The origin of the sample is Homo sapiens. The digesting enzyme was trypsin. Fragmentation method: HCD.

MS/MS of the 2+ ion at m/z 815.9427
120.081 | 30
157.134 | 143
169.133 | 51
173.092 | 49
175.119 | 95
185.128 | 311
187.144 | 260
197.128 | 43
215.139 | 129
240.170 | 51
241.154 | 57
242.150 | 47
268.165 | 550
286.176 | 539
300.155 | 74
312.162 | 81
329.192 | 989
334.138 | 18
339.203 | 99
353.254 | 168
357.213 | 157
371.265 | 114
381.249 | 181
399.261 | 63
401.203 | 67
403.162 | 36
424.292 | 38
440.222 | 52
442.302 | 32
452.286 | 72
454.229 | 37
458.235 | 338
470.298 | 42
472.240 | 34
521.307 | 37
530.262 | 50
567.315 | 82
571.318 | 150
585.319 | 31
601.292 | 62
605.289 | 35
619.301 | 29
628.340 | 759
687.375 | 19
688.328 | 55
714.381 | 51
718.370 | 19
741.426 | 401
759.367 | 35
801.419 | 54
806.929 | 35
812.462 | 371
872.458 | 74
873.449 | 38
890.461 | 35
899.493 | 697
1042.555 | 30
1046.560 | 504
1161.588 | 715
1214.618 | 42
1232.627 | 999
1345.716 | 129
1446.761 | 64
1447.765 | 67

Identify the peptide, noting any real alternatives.
LATIAN[Deamidated]FSALGLEPGR [very high]

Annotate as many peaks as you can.
1232.63  y12
329.19  y3
628.34  y6
1161.59  y11
899.49  y9
268.17  b3-H2O
286.18  b3
1046.56  y10
741.43  y7
812.46  y8
458.24  y4
185.13  b2
187.14  int. TI-CO
381.25  b4-H2O
357.21  int. ATIA
571.32  y5
157.13  a2
215.14  int. TI
1345.72  y13
371.27  a4
175.12  y1
567.32  b6-H2O
300.16  int. IAN[Deamidated]
872.46  b9-H2O
452.29  b5-H2O
401.20  int. TIAN[Deamidated]
1447.77  y14 isotope
1446.76  y14
399.26  b4
801.42  b8-H2O
440.22  y4-H2O
714.38  b7-H2O
173.09  int. AT
242.15  int. ALG
197.13  int. TI-H2O
470.30  b5
1214.62  y12-H2O
890.46  b9
442.30  a5
585.32  b6
120.08  immonium F
1042.56  b11-H2O
334.14  int. AN[Deamidated]F

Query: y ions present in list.
y1, y3, y4, y5, y6, y7, y8, y9, y10, y11, y12, y13 and y14.